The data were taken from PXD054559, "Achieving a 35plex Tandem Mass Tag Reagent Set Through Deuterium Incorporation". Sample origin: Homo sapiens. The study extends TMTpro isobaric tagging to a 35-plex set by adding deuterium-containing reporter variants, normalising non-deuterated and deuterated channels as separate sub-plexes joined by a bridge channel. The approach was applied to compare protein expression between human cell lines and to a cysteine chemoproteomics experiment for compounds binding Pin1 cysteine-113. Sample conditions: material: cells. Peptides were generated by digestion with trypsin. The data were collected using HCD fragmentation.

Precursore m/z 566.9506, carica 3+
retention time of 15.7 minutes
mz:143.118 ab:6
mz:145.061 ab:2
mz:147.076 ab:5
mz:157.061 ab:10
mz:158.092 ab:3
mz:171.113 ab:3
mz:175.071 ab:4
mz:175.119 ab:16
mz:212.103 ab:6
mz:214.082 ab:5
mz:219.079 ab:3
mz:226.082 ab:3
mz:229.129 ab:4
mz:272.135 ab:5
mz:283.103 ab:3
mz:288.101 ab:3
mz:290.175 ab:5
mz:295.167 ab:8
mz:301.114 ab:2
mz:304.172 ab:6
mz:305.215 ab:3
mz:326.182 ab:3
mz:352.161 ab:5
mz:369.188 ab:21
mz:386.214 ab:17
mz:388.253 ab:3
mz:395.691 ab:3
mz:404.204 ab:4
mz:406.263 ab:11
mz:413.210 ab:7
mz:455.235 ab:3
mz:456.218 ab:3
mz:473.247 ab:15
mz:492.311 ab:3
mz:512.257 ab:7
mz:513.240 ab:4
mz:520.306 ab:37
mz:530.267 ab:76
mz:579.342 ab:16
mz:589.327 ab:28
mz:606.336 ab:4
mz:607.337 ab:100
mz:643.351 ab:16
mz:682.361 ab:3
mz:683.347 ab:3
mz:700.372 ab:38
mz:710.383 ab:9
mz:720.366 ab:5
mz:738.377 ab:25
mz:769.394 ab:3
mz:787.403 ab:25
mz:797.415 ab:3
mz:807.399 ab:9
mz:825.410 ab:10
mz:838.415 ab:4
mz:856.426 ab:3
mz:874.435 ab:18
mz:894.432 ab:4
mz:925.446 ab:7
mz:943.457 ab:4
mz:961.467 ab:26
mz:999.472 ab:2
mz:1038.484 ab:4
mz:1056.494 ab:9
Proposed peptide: [TMTpro]-TNSMSSSGLGSPNR (0.99)
PTMs: a TMTpro tag on the N-terminus; Molecular formula: C61[13C]7H116N20[15N]2O26S; Theoretical neutral mass: 1697.8327 Da; Precursor mass error: -1.6 ppm; Matched intensity: 89%; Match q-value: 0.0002; Protein match: CCR4-NOT transcription complex subunit 2 (CNOT2, Q9NZN8); Order taken from the database: P12-N13
Fragment ions: 175.12 y1 +R; 386.21 y3 +PN; 473.25 y4 +S; 530.27 y5 +G; 643.35 y6 +L; 700.37 y7 +G; 787.40 y8 +S; 874.44 y9 +S; 961.47 y10 +S; 406.26 b1 +[TMTpro]-T; 520.31 b2 +N; 607.34 b3 +S; 738.38 b4 +M; 825.41 b5 +S; 999.47 b7 +SS; 1056.49 b8 +G; 158.09 y1-NH3; 272.14 y2-NH3; 369.19 y3-NH3; 455.24 y4-H2O; 456.22 y4-NH3; 512.26 y5-H2O; 513.24 y5-NH3; 682.36 y7-H2O; 683.35 y7-NH3; 769.39 y8-H2O; 856.43 y9-H2O; 943.46 y10-H2O; 589.33 b3-H2O; 720.37 b4-H2O; 807.40 b5-H2O; 894.43 b6-H2O; 1038.48 b8-H2O; 492.31 a2; 579.34 a3; 710.38 a4; 797.42 a5; 143.12 int. GL-CO; 145.06 int. SG; 147.08 int. SS-CO; 157.06 int. SS-H2O; 171.11 int. GL; 175.07 int. SS; 212.10 int. PN; 219.08 int. SM; 305.22 intact tag